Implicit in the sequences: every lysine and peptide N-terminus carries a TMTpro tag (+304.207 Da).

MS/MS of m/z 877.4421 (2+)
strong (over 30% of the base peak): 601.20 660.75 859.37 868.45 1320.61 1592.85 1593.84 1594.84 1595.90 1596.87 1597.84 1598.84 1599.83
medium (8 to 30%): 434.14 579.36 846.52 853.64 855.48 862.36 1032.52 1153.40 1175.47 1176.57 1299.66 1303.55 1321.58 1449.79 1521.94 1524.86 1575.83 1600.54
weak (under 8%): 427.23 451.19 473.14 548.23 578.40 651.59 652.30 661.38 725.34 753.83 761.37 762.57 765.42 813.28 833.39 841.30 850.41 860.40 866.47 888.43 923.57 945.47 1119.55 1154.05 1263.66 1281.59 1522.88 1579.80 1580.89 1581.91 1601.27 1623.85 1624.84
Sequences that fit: {"EGSGSSGTGEQK with a sodium ion in place of a proton (+21.982 Da) (unlocalised)": 0.90}
From protein: Stress-70 protein, mitochondrial (Hspa9, P38647) | Species: Mus musculus
Annotated peaks: 434.14 [b1], 451.19 [y1], 578.40 [b3], 579.36 [y2], 660.75 [y11++], 866.47 [b7], 868.45 [parent-H2O++], 888.43 [y5], 945.47 [y6], 1032.52 [y7], 1119.55 [y8], 1175.47 [b10], 1176.57 [y9], 1263.66 [y10], 1303.55 [b11], 1320.61 [y11], 1321.58 [y11 isotope]

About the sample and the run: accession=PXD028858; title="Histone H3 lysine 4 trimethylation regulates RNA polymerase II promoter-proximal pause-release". Sampled organism(s): Mus musculus. Cell lysates immunoprecipitated with anti-RNAPII (8WG16) or IgG, on-bead trypsin/LysC digestion, TMTpro labelling, pooled, high-pH reversed-phase fractionation into 4 fractions plus unfractionated; nanoAcquity LC on Orbitrap Fusion Lumos. Sample details: strain: E14 embryonic stem cells, DPY30-mAID; material: cells; extract: immunoprecipitate; mixed conditions: vehicle (DMSO) 0 h and auxin 8 h; anti-RNA polymerase II and IgG control pull-downs. The enzyme used for digestion was trypsin. The fragmentation method was CID, and the measurements were made on Orbitrap Fusion Lumos. MS2 resolution: low (0.5 m/z tolerance).